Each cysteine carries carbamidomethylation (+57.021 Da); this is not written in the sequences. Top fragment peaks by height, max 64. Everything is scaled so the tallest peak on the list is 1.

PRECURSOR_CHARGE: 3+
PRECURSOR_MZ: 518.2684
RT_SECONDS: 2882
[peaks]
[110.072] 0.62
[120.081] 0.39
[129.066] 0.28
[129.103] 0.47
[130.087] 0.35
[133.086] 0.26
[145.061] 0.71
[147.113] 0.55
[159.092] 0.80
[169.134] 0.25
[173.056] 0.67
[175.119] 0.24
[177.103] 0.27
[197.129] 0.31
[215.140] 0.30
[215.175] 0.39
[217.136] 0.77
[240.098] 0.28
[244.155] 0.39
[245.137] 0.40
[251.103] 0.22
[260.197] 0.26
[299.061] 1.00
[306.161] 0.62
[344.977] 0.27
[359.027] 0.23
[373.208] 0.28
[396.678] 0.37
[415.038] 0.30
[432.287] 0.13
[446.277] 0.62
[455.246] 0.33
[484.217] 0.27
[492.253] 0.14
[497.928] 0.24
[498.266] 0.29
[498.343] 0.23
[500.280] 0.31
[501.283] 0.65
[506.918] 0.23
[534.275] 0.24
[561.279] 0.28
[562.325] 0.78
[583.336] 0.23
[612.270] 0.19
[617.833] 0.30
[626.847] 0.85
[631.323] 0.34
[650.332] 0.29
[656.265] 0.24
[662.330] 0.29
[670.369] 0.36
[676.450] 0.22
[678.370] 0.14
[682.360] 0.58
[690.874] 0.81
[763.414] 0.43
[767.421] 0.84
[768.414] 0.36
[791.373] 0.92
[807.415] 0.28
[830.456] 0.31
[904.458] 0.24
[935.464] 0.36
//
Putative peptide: [Carbamyl]-EQESRLPSHWLK
Certainty: 99%
Molecular formula: C68H105N21O21 | Calculated monoisotopic mass: 1551.7794 Da | Intensity explained: 39% | Protein: Protein polybromo-1 (PBRM1, Q86U86) | Position in protein: 1643-1654 | Organism: Homo sapiens
Peak identities:
imm. H: 110.072
y1-H2O: 129.103
y1-NH3: 130.087
a1: 145.061
y1: 147.113
imm. W: 159.092
b1: 173.056
y2: 260.197
y3: 446.277
y9²⁺: 562.325
y4: 583.336
y10-H2O²⁺: 617.833
y10²⁺: 626.847
b5-NH3: 656.265
y5: 670.369
y11-NH3²⁺: 682.360
y11²⁺: 690.874
y6: 767.421

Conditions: Taxon: Homo sapiens. Sample conditions: strain: U2OS; treatment: untreated; time: 0 h; extract: His10-SUMO-2 conjugate purification (denaturing). Digestion enzyme: trypsin. The spectra were recorded with HCD fragmentation.